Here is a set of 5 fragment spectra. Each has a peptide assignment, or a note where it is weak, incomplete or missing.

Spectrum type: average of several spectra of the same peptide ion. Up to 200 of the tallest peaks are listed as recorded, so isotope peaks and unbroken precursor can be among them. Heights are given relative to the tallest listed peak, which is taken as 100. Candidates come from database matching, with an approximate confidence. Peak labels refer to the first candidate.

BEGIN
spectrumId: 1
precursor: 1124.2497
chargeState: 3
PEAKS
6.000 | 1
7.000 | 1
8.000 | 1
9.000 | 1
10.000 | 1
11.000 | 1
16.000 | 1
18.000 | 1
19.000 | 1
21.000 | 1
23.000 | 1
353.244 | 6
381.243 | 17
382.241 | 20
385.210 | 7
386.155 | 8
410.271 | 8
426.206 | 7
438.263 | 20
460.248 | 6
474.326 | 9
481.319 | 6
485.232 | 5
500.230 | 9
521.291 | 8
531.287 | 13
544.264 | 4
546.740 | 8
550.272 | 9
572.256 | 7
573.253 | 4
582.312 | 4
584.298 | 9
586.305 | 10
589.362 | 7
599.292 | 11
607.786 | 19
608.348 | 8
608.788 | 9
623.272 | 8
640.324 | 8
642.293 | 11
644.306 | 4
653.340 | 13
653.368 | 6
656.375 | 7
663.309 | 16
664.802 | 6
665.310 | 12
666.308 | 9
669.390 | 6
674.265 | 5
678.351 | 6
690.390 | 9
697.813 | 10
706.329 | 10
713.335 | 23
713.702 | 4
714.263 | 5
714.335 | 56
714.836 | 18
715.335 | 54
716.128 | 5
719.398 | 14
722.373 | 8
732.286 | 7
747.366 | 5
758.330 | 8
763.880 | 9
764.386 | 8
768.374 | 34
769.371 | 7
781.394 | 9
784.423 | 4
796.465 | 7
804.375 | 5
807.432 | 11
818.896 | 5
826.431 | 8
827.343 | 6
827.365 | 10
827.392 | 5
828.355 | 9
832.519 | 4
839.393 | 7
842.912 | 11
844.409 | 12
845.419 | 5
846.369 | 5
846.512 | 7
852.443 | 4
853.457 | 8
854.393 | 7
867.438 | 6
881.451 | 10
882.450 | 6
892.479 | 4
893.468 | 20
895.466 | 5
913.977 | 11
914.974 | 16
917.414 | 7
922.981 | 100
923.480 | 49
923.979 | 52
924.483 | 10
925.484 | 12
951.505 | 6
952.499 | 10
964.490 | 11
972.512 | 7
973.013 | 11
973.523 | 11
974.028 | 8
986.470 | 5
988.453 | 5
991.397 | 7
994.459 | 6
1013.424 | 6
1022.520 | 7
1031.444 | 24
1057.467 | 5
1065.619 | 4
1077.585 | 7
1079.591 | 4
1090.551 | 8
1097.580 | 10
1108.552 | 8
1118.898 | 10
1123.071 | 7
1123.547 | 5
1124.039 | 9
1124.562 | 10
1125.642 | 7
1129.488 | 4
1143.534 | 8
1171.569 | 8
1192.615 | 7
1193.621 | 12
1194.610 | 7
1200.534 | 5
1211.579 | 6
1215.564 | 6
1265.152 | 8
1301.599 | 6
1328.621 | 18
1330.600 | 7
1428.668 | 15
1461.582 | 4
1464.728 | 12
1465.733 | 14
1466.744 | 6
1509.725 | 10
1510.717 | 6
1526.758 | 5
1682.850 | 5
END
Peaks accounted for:
m/z 474.326: y4
m/z 719.398: y6
m/z 893.468: y8
m/z 964.490: y9
m/z 1077.585: y10
m/z 1192.615: y11
m/z 1464.728: y15
m/z 922.981: y19++
m/z 972.512: y20++
m/z 572.256: b5
m/z 732.286: b6
m/z 1143.534: b10
m/z 1328.621: b12
m/z 1526.758: b14
m/z 913.977: y19-H2O++
m/z 426.206: b4-H2O
m/z 714.263: b6-H2O
m/z 827.365: b7-H2O
m/z 828.355: b7-NH3
m/z 1013.424: b9-NH3
m/z 1509.725: b14-NH3
m/z 544.264: a5
m/z 381.243: int. PGLI
m/z 438.263: int. PGLIG
m/z 573.253: b5 isotope
m/z 923.480: y19++ isotope
m/z 923.979: y19++ 2nd isotope
m/z 924.483: y19++ 3rd isotope
m/z 973.013: y20++ isotope
m/z 973.523: y20++ 2nd isotope
m/z 974.028: y20++ 3rd isotope
m/z 1465.733: y15 isotope
m/z 1466.744: y15 2nd isotope
m/z 1510.717: b14-NH3 isotope
Top hit: N[Deamidated]LSQQC[Carbamidomethyl]LNALANVVPGLIGGSADLASSNMTLLK
Confidence in the match: 60%
Other possibilities: NLSQ[Deamidated]QC[Carbamidomethyl]LNALANVVPGLIGGSADLASSNMTLLK [15%]; NLSQQ[Deamidated]C[Carbamidomethyl]LNALANVVPGLIGGSADLASSNMTLLK [15%]
The fragments leave the site open.

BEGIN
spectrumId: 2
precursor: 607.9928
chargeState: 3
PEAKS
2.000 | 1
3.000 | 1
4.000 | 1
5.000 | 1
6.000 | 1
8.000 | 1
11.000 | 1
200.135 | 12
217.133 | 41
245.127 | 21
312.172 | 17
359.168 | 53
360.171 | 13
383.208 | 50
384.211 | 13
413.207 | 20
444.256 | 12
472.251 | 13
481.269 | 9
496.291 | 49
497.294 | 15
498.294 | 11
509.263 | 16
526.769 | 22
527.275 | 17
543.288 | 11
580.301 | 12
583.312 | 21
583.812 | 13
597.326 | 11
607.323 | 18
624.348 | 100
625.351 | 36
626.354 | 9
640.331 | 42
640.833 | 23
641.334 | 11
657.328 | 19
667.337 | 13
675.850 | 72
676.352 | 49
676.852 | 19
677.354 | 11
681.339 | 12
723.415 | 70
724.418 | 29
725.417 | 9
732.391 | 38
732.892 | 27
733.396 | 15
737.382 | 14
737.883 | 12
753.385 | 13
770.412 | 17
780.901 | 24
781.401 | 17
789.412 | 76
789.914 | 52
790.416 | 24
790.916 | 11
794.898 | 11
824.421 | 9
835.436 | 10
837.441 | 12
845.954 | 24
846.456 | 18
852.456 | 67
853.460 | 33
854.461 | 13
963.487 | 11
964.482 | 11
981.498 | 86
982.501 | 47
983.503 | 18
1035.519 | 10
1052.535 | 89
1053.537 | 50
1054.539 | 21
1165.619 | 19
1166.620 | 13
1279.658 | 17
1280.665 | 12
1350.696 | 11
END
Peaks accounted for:
m/z 312.172: y2
m/z 383.208: y3
m/z 496.291: y4
m/z 624.348: y5
m/z 723.415: y6
m/z 852.456: y7
m/z 981.498: y8
m/z 1052.535: y9
m/z 526.769: y9++
m/z 1165.619: y10
m/z 583.312: y10++
m/z 1279.658: y11
m/z 640.331: y11++
m/z 1350.696: y12
m/z 675.850: y12++
m/z 732.391: y13++
m/z 789.412: y14++
m/z 845.954: y15++
m/z 245.127: b2
m/z 359.168: b3
m/z 472.251: b4
m/z 543.288: b5
m/z 657.328: b6
m/z 770.412: b7
m/z 824.421: b15++
m/z 835.436: y7-NH3
m/z 963.487: y8-H2O
m/z 667.337: y12-NH3++
m/z 780.901: y14-NH3++
m/z 837.441: y15-NH3++
m/z 753.385: b7-NH3
m/z 217.133: a2
m/z 444.256: a4
m/z 413.207: int. NLAN
m/z 360.171: b3 isotope
m/z 384.211: y3 isotope
m/z 497.294: y4 isotope
m/z 527.275: y9++ isotope
m/z 583.812: y10++ isotope
m/z 625.351: y5 isotope
m/z 626.354: y5 2nd isotope
m/z 640.833: y11++ isotope
m/z 641.334: y11++ 2nd isotope
m/z 676.352: y12++ isotope
m/z 676.852: y12++ 2nd isotope
m/z 677.354: y12++ 3rd isotope
m/z 724.418: y6 isotope
m/z 725.417: y6 2nd isotope
m/z 732.892: y13++ isotope
m/z 733.396: y13++ 2nd isotope
m/z 781.401: y14-NH3++ isotope
m/z 789.914: y14++ isotope
m/z 790.416: y14++ 2nd isotope
m/z 790.916: y14++ 3rd isotope
m/z 846.456: y15++ isotope
m/z 853.460: y7 isotope
m/z 854.461: y7 2nd isotope
m/z 964.482: y8-H2O isotope
m/z 982.501: y8 isotope
m/z 983.503: y8 2nd isotope
m/z 1053.537: y9 isotope
m/z 1054.539: y9 2nd isotope
m/z 1166.620: y10 isotope
m/z 1280.665: y11 isotope
Top hit: MLNLANLAEEVQIAHR
Confidence in the match: 99%

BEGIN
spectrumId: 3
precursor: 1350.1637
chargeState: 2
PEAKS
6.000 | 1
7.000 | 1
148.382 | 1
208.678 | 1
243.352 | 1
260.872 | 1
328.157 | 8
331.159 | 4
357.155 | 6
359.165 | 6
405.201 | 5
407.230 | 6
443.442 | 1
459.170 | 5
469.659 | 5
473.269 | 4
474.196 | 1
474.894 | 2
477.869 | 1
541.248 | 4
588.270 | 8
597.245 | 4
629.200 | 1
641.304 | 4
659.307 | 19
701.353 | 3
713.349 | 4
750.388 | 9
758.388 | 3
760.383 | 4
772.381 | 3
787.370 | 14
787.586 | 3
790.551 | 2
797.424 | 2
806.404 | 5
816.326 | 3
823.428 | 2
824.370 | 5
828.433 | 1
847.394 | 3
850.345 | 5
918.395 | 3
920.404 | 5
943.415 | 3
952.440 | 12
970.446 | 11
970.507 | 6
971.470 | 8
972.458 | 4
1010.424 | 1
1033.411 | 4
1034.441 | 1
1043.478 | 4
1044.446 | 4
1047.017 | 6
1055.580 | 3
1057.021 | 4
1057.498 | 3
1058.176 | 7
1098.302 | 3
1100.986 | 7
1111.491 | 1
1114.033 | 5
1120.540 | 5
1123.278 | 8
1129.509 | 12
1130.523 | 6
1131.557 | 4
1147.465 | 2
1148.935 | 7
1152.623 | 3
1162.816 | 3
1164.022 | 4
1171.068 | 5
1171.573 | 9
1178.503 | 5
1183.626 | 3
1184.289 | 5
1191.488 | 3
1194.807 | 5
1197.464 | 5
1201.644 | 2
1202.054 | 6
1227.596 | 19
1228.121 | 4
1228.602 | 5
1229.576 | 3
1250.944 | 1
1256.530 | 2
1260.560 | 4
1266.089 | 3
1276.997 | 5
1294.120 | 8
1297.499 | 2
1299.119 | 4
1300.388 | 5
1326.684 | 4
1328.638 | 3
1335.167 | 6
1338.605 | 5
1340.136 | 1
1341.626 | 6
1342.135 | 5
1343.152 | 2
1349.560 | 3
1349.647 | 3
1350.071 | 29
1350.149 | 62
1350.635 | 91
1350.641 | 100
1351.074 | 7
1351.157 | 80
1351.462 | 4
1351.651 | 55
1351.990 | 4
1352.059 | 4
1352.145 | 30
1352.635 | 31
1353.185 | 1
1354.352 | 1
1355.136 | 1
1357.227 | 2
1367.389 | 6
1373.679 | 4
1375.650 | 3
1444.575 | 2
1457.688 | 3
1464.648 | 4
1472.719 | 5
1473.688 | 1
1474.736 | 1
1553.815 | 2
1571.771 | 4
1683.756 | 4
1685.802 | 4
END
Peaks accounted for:
m/z 473.269: y4
m/z 701.353: y6
m/z 758.388: y7
m/z 970.446: y9
m/z 1227.596: y12
m/z 1326.684: y13
m/z 1120.540: y23++
m/z 1171.068: y24++
m/z 359.165: b3
m/z 588.270: b6
m/z 659.307: b7
m/z 787.370: b8
m/z 918.395: b9
m/z 1033.411: b10
m/z 1147.465: b12
m/z 1260.560: b13
m/z 1373.679: b14
m/z 1472.719: b15
m/z 1571.771: b16
m/z 952.440: y9-H2O
m/z 1111.491: y11-NH3
m/z 641.304: b7-H2O
m/z 1129.509: b12-H2O
m/z 1553.815: b16-H2O
m/z 1341.626: p-NH3++
m/z 1350.149: p++
m/z 328.157: int. GAAQ
m/z 357.155: int. MPQ
m/z 1130.523: b12-H2O isotope
m/z 1171.573: y24++ isotope
m/z 1228.602: y12 isotope
m/z 1342.135: p-NH3++ isotope
m/z 1350.635: p++ isotope
m/z 1350.641: p++ isotope
m/z 1351.157: p++ 2nd isotope
m/z 1351.651: p++ 3rd isotope
Top hit: NMITGAAQMDGGILVVSAPDGPMPQTK
Confidence in the match: 99%

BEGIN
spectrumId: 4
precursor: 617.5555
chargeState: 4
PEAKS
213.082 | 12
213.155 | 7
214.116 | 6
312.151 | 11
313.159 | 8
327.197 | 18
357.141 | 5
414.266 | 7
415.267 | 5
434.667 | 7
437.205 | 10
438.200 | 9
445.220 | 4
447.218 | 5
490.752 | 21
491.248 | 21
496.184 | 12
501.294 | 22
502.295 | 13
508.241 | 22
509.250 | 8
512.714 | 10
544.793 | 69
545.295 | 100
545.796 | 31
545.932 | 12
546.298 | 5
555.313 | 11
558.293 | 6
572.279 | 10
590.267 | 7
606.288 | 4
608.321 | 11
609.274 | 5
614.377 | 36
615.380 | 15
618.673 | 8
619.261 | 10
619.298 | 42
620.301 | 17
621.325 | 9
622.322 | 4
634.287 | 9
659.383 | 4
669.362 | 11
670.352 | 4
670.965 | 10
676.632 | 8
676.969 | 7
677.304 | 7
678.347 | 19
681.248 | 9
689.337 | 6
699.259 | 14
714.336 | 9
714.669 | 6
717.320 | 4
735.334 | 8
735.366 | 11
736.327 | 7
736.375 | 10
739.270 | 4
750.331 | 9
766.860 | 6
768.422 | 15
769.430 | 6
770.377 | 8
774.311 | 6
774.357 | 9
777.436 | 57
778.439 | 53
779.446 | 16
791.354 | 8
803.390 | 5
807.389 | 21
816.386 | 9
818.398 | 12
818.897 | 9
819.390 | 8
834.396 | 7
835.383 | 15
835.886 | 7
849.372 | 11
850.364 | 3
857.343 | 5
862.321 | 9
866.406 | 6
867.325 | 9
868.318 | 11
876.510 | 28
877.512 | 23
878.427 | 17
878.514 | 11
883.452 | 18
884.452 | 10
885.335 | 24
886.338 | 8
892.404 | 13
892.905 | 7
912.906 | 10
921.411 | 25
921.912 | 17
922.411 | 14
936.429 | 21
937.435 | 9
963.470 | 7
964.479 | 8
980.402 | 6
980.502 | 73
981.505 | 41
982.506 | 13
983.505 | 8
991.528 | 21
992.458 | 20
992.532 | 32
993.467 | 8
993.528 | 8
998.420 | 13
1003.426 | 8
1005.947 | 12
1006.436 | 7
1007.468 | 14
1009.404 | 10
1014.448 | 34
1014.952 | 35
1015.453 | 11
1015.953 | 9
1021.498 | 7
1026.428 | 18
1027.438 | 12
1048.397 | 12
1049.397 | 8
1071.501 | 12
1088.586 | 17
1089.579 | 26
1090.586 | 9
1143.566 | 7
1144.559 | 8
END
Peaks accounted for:
m/z 555.313: y5
m/z 669.362: y6
m/z 768.422: y7
m/z 883.452: y8
m/z 980.502: y9
m/z 490.752: y9++
m/z 1143.566: y10
m/z 572.279: y10++
m/z 766.860: y14++
m/z 835.383: y15++
m/z 921.411: y17++
m/z 1014.448: y18++
m/z 676.632: y18+++
m/z 714.336: y19+++
m/z 214.116: b2
m/z 327.197: b3
m/z 850.364: b15++
m/z 774.357: b21+++
m/z 866.406: y8-NH3
m/z 963.470: y9-NH3
m/z 912.906: y17-NH3++
m/z 1005.947: y18-NH3++
m/z 590.267: b11-NH3++
m/z 735.334: b13-H2O++
m/z 312.151: int. PDV
m/z 496.184: int. WGN[Deamidated]H
m/z 634.287: int. PDVNHA
m/z 491.248: y9++ isotope
m/z 676.969: y18+++ isotope
m/z 677.304: y18+++ 2nd isotope
m/z 714.669: y19+++ isotope
m/z 769.430: y7 isotope
m/z 835.886: y15++ isotope
m/z 884.452: y8 isotope
m/z 921.912: y17++ isotope
m/z 922.411: y17++ 2nd isotope
m/z 964.479: y9-NH3 isotope
m/z 981.505: y9 isotope
m/z 982.506: y9 2nd isotope
m/z 983.505: y9 3rd isotope
m/z 1006.436: y18-NH3++ isotope
m/z 1014.952: y18++ isotope
m/z 1015.453: y18++ 2nd isotope
m/z 1015.953: y18++ 3rd isotope
m/z 1144.559: y10 isotope
Top hit: NVIIWGN[Deamidated]HSSSQYPDVNHATVK
Confidence in the match: 95%

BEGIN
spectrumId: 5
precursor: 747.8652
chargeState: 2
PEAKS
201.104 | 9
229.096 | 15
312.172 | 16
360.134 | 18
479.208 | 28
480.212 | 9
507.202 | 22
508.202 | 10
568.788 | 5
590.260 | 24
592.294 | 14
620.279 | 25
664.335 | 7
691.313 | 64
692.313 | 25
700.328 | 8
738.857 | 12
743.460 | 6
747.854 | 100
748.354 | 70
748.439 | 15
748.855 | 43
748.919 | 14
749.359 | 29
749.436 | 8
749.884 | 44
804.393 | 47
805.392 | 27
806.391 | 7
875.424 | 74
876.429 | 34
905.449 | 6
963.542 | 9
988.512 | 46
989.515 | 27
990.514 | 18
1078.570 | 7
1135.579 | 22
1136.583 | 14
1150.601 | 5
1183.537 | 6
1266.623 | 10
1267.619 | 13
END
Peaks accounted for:
m/z 312.172: y2
m/z 590.260: y4
m/z 875.424: y7
m/z 988.512: y8
m/z 1135.579: y9
m/z 1266.623: y10
m/z 229.096: b2
m/z 360.134: b3
m/z 507.202: b4
m/z 620.279: b5
m/z 691.313: b6
m/z 804.393: b7
m/z 905.449: b8
m/z 1183.537: b10
m/z 201.104: a2
m/z 479.208: a4
m/z 592.294: a5
m/z 738.857: p-H2O++
m/z 747.854: p++
m/z 480.212: a4 isotope
m/z 508.202: b4 isotope
m/z 692.313: b6 isotope
m/z 748.354: p++ isotope
m/z 748.855: p++ 2nd isotope
m/z 749.359: p++ 3rd isotope
m/z 805.392: b7 isotope
m/z 806.391: b7 2nd isotope
m/z 876.429: y7 isotope
m/z 989.515: y8 isotope
m/z 990.514: y8 2nd isotope
m/z 1136.583: y9 isotope
m/z 1267.619: y10 isotope
Top hit: PMMFLALTYDHR
Confidence in the match: 99%

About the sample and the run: This sample is of Zea mays origin. The experiment used CID for fragmentation.